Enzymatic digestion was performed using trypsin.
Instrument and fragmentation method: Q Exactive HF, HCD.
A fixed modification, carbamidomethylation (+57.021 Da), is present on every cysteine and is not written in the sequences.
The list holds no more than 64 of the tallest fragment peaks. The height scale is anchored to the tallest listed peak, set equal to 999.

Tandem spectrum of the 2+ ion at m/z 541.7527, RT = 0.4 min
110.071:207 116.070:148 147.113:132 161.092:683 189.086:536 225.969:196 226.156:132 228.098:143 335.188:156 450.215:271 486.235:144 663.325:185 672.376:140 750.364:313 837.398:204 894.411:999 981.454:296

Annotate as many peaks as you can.
147.113 → y1
335.188 → y3
450.215 → y4
663.325 → y6
750.364 → y7
837.398 → y8
894.411 → y9
981.454 → y10
189.086 → b2
228.098 → b3-H2O
161.092 → a2

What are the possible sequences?
TSGSSNVDTSK [0.99]

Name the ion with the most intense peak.
At m/z 894.411: y9, corresponding to the last 9 residues (GSSNVDTSK), charge 1+.

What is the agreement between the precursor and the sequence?
Theory gives m/z 541.7516; the error is then +1.9 ppm.

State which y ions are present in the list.
y1, y3, y4, y6, y7, y8, y9 and y10.

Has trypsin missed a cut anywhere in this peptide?
No.